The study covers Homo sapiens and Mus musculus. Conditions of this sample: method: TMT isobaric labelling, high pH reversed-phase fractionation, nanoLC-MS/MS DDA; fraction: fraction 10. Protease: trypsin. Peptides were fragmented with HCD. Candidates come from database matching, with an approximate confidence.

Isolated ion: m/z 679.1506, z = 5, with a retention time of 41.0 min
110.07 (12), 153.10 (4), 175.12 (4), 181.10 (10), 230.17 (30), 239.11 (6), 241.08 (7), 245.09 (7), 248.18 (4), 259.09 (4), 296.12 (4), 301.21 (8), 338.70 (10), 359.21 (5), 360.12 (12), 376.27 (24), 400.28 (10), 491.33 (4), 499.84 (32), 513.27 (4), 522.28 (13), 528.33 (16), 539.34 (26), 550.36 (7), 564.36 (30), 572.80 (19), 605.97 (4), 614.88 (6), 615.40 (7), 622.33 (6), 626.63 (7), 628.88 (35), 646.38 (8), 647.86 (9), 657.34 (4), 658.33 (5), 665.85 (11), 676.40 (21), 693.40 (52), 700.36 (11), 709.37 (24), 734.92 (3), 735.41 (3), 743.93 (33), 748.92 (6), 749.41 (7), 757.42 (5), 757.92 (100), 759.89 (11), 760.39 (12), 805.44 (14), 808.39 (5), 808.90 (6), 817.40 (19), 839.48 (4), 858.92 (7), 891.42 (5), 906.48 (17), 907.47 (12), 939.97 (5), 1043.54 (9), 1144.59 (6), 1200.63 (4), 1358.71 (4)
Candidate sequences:
1) [TMT6plex]-AVQLK[TMT6plex]EEEEPM[Oxidation]DTSSVTHTEHYK[TMT6plex]	90%
2) [TMT6plex]-AVQLK[TMT6plex]EEEEP[Oxidation]MDTSSVTHTEHYK[TMT6plex]	10%
These differ only in where the modification sits.
Modified residues: a TMT 6/10/11-plex tag on the N-terminus, a TMT 6/10/11-plex tag on K5, oxidation on M11 and a TMT 6/10/11-plex tag on K23
Molecular formula: C138[13C]12H238N33[15N]3O50S
Theoretical neutral mass: 3390.7222 Da
Matched intensity: 78%
Bond coverage: 20 of 22
Observed mass: 3390.717 Da
Residues the ladder does not order: L4-K5, P10-M11
Fragment matches under the best match:
110.07  immonium H
230.17  cleaved tag
239.11  internal TH
241.08  internal EE-H2O
245.09  internal PM[Oxidation]
259.09  internal EE
301.21  b1+
338.70  y3++
360.12  internal PM[Oxidation]D
376.27  y1+
400.28  b2+
491.33  b5-NH3++
499.84  b5++
513.27  y6-H2O++
522.28  y6++
528.33  b3+
539.34  y2+
564.36  b6++
572.80  y7++
622.33  y8++
626.63  y14+++
628.88  b7++
665.85  y9++
676.40  y3+
693.40  b8++
700.36  y10-H2O++
709.37  y10++
748.92  b9-H2O++
749.41  b9-NH3++
757.92  b9++
759.89  y11++
760.39  y11++ isotope
805.44  y4+
817.40  y12++
906.48  y5+
1043.54  y6+
1144.59  y7+